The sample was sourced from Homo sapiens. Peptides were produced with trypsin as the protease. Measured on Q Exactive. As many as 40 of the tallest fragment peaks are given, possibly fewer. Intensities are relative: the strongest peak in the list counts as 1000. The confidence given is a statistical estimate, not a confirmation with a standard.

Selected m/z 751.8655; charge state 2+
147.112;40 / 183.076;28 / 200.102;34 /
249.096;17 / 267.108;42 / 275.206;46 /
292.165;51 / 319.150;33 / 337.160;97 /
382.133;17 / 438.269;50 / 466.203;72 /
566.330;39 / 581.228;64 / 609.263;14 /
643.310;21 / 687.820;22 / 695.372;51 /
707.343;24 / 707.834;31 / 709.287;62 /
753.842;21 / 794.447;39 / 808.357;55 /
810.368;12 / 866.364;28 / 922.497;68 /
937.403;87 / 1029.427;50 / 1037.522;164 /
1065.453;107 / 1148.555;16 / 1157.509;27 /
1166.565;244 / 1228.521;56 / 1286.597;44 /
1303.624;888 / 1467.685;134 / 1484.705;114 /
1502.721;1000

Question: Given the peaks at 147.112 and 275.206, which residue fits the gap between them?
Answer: A residue mass of 128.095, that of lysine (K), matches the observed gap of 128.094.

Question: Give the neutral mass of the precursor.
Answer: Computed: 1501.716 Da. Method: (m/z − 1.00728) × 2.

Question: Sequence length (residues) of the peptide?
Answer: It has 12 residues.

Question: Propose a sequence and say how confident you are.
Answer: AQHEDQVEQYKK
Probability: 0.99

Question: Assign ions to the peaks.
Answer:
147.112,y1
183.076,b2-NH3
200.102,b2
249.096,internal-HE-H2O
267.108,internal-HE
275.206,y2
292.165,internal-YK
319.150,b3-H2O
337.160,b3
382.133,internal-HED
438.269,y3
466.203,b4
566.330,y4
581.228,b5
643.310,y10-H2O^2
695.372,y5
707.343,y11-H2O^2
707.834,y11-NH3^2
709.287,b6
808.357,b7
922.497,y7
937.403,b8
1037.522,y8
1065.453,b9
1148.555,y9-H2O
1166.565,y9
1228.521,b10
1286.597,y10-NH3
1303.624,y10
1502.721,p